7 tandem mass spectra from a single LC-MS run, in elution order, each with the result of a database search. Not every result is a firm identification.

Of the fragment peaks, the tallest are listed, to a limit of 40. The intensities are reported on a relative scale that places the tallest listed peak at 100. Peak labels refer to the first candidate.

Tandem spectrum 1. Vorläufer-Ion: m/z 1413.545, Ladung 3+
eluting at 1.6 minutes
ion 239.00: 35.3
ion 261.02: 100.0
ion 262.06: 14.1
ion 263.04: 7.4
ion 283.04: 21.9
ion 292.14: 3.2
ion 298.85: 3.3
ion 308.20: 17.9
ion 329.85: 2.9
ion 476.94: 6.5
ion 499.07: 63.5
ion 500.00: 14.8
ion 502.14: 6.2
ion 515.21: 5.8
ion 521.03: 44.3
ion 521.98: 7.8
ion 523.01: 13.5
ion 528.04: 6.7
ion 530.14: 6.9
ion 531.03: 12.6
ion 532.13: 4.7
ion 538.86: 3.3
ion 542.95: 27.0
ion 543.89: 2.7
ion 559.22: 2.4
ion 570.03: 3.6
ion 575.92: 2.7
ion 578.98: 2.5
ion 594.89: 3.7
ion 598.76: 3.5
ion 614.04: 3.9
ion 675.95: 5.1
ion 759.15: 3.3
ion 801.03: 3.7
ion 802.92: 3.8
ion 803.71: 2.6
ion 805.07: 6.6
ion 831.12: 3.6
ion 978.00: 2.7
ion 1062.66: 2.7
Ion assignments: no ion series assigned
Putative peptide: none found
Observed mass: 4237.613 Da

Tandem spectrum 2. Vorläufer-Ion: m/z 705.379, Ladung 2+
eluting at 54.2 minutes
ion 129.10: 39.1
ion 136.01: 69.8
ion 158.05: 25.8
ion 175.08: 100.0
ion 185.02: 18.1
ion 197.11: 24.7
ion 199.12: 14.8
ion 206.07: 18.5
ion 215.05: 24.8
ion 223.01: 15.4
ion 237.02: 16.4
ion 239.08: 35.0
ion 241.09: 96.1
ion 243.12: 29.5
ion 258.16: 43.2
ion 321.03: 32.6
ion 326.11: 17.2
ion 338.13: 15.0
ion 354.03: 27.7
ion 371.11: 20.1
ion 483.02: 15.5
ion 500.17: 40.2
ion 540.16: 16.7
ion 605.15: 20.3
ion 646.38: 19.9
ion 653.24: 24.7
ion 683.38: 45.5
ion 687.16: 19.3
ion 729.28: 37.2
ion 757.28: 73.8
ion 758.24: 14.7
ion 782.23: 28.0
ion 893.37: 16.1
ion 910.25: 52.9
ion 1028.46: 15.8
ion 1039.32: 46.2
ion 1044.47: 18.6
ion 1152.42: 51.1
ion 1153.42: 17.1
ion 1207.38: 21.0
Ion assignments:
- immonium Y, 136.01
- y1-NH3, 158.05
- y1, 175.08
- b2-NH3, 241.09
- b2, 258.16
- y2, 338.13
- b3-NH3, 354.03
- b3, 371.11
- b4-NH3, 483.02
- b4, 500.17
Putative peptide: TRLEVEIETYR at M+1
Certainty: long shot
Next best: IEIAADGSLLDHR - long shot
Observed mass: 1408.743 Da (M+1 peak)

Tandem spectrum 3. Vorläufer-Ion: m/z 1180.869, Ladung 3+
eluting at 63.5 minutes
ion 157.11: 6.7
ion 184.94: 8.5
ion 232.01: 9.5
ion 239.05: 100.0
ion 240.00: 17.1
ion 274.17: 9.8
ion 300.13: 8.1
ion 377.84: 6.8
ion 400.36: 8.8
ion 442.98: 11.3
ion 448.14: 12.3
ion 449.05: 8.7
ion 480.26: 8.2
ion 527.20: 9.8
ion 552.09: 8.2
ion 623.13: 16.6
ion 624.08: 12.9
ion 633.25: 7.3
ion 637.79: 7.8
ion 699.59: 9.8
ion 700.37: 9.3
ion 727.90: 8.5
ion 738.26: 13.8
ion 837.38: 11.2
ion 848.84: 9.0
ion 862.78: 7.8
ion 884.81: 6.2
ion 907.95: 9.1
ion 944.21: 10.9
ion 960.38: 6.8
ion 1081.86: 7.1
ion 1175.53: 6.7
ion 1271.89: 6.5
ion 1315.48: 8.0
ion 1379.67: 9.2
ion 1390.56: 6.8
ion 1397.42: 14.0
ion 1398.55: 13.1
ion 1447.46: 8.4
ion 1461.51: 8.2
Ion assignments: no ion series assigned
Putative peptide: no reliable match
Observed mass: 3539.585 Da

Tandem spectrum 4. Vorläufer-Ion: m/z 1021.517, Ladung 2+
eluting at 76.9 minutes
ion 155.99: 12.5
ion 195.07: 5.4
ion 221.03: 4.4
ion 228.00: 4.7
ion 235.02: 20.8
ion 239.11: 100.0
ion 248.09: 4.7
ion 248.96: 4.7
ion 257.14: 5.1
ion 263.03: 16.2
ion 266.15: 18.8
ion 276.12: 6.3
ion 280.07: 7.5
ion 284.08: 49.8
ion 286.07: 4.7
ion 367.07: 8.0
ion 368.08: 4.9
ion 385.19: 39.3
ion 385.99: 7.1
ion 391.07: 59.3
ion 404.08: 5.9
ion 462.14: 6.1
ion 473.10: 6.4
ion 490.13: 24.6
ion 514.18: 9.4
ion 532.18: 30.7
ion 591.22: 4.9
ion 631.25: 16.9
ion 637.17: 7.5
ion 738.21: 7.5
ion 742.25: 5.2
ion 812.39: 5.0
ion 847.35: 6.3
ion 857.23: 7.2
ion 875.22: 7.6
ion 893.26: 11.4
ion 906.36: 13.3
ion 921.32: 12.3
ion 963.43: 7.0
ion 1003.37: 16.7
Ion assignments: no ion series assigned
Putative peptide: unknown
Observed mass: 2041.019 Da

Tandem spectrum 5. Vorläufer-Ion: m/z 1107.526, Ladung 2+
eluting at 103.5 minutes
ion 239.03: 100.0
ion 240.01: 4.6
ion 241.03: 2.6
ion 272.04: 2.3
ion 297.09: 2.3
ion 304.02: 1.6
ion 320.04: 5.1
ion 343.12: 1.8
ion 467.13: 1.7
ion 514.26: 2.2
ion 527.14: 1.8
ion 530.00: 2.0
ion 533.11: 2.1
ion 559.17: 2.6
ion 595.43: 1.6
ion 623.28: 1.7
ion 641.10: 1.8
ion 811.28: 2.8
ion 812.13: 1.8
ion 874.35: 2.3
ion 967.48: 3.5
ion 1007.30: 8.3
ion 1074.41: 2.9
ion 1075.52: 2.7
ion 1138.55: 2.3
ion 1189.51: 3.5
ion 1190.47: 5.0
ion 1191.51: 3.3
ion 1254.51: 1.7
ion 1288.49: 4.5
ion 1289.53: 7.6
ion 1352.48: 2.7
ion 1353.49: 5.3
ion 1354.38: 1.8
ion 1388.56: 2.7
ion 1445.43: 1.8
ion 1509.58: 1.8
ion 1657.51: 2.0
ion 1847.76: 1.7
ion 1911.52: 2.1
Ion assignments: no ion series assigned
Putative peptide: unknown
Observed mass: 2213.037 Da

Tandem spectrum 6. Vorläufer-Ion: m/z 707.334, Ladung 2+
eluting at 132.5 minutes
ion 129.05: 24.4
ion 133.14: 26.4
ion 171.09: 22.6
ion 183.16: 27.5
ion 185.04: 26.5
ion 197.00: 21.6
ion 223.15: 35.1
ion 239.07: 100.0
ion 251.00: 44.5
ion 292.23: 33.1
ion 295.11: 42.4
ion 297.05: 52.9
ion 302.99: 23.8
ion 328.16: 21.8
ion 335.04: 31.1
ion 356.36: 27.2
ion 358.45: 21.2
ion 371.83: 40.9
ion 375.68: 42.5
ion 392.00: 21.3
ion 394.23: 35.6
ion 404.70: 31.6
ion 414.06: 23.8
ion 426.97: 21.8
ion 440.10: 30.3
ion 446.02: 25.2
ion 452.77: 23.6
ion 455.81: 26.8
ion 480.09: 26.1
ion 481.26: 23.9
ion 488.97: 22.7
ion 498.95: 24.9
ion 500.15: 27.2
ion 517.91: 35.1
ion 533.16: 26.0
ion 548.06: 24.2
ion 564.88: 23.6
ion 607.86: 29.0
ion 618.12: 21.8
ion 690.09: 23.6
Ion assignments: no ion series assigned
Putative peptide: unknown
Observed mass: 1412.653 Da

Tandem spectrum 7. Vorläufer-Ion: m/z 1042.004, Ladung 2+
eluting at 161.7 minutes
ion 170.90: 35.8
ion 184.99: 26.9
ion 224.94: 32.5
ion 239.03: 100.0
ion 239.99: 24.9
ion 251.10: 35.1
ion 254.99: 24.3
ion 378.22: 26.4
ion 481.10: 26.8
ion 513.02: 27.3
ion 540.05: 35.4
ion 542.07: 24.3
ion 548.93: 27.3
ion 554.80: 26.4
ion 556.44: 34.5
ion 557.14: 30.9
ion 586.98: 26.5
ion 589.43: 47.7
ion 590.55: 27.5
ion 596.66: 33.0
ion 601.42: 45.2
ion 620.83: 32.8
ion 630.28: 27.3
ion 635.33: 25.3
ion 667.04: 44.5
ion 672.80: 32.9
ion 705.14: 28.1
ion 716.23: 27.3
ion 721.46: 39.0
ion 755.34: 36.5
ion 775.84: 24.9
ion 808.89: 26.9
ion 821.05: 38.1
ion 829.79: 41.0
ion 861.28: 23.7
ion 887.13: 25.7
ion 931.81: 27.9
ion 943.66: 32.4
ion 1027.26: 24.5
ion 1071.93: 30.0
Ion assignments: no ion series assigned
Putative peptide: no peptide assigned
Observed mass: 2081.993 Da

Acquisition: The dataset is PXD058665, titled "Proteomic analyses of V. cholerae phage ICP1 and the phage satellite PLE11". The study's record names Vibrio cholerae O1 biovar El Tor str. N16961 and Vibrio phage ICP1_2006_E. The sample: strain: ICP1_2006_Dha_E deltaCRISPR deltacas2-3; material: purified ICP1 virions; genotype: PLE-negative host; treatment: infection with ICP1_2006_Dha_E deltaCRISPR deltacas2-3 at MOI 2.5. Proteolytic enzyme: trypsin. Mass spectrometer: Orbitrap Fusion Lumos. Fragmentation method: HCD. Expect fragment mass errors of up to 0.5 m/z.